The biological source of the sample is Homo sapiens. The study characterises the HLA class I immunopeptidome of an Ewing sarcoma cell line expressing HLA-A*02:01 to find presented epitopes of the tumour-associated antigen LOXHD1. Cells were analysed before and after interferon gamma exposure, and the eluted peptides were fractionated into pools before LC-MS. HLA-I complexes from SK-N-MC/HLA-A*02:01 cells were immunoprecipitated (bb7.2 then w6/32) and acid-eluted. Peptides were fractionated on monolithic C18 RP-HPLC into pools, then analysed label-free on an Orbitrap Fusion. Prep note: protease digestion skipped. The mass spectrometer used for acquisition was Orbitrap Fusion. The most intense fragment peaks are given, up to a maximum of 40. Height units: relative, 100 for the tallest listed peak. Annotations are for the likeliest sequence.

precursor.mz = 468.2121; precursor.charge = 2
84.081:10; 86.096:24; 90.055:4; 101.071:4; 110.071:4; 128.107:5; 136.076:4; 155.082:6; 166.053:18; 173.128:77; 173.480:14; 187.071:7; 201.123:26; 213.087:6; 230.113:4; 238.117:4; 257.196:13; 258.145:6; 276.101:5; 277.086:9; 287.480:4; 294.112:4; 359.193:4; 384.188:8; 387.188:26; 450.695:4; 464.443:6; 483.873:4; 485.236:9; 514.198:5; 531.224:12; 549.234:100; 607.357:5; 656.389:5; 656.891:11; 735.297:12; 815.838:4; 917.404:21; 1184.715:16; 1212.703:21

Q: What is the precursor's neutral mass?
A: Take the m/z, subtract 1.00728, multiply what remains by 2, and you get 934.410 Da.

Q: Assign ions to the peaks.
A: 86.10 Imm-L/I | 101.07 Imm-Q | 155.08 int. PG | 166.05 y1 | 173.13 a2 | 187.07 int. GE | 201.12 b2 | 230.11 y2-CH4SO | 258.15 b3 | 276.10 y2-H2O | 277.09 y2-NH3 | 294.11 y2 | 359.19 a4 | 384.19 int. PGTQ | 387.19 b4 | 485.24 y5-CH4SO | 531.22 y5-H2O | 549.23 y5 | 735.30 y7

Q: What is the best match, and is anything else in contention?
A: SIGEPGTQM[+15.9949] 99%

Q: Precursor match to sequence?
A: The theoretical m/z is 468.2106, which gives an error of +3.3 ppm.

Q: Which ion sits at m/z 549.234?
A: Ion: y5. m/z: 549.234. Corresponds to the last 5 residues (PGTQM), charge 1+.

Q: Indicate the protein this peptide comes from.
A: DNA-directed RNA polymerase III subunit RPC1 (POLR3A, O14802), residues 1040 to 1048.